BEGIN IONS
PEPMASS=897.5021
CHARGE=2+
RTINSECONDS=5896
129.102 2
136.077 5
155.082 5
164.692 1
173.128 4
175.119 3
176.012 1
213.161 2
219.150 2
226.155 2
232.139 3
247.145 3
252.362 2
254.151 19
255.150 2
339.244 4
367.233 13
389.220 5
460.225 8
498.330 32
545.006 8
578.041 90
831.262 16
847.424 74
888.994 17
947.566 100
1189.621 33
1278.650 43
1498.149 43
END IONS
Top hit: FVLRDTDTGALLFIGR - good
PTMs: none
Chemical formula: C82H132N22O23
Monoisotopic mass: 1792.9836 Da
Precursor mass error: +3.4 ppm
Explained intensity: 51%
Cleavages seen: 6 of 15
Source protein: Pigment epithelium-derived factor (Serpinf1, P97298)
Organism: Mus musculus
Precursor neutral mass: 1792.990 Da
Annotated peaks:
175.119: y1
232.139: y2
947.566: y9
1278.650: y12
247.145: b2
847.424: b7
1189.621: b11
219.150: a2
888.994: precursor-NH3^2+
213.161: internal VL

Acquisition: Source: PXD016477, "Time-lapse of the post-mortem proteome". The biological material was derived from Mus musculus. The sample: strain: CBB6F1; material: mandible (dentary); genotype: wild type; treatment: post-mortem at 21 °C; time: 24 h post-mortem. Peptides were generated by digestion with trypsin. Source instrument: Q Exactive.